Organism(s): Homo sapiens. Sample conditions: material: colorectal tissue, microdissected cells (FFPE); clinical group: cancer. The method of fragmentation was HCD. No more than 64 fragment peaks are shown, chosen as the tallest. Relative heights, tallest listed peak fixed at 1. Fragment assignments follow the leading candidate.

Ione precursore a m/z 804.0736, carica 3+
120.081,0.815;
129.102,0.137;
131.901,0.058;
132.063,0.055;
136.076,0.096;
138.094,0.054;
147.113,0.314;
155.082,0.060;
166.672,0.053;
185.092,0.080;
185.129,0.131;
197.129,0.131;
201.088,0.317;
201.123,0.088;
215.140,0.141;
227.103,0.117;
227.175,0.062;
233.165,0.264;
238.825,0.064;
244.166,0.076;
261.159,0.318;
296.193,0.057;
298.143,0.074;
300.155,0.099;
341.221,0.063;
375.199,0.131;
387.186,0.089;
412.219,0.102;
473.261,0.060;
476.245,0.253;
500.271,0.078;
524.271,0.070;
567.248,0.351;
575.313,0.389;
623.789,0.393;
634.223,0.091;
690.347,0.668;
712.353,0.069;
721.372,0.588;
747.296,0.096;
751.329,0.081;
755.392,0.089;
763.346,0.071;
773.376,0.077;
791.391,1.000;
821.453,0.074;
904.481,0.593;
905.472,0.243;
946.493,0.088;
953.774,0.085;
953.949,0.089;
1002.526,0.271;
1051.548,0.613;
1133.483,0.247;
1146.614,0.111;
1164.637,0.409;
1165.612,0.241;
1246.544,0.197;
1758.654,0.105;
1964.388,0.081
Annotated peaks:
375.199 → y3 +REA
476.245 → y4 +T
575.313 → y5 +V
690.347 → y6 +D
791.391 → y7 +T
904.481 → y8 +L
1051.548 → y9 +F
1164.637 → y10 +L
185.129 → b2 +IA
300.155 → b3 +D
387.186 → b4 +S
500.271 → b5 +I
1133.483 → b11
201.088 → y2-H2O
773.376 → y7-H2O
1146.614 → y10-H2O
197.129 → internal-LT-H2O
201.123 → internal-SI
215.140 → internal-LT
227.175 → internal-IL
233.165 → internal-LF-CO
261.159 → internal-LF
341.221 → internal-NIL
120.081 → imm(F)
Interpretation: IADSIGC[+57.0215]STNNILFLTDVTREA 99%
Modifications: carbamidomethylation on C7
Elemental formula: C102H168N28O37S
Monoisotopic mass: 2409.1846 Da
Explained intensity: 59%
Cleavages seen: 13 of 21
Protein match: Enolase-phosphatase E1 (ENOPH1, Q9UHY7)
Residues: 196-217
Species: Homo sapiens
Measured neutral mass: 2409.199 Da
Residues the ladder does not order: I1-A2, G6-N11, R20-A22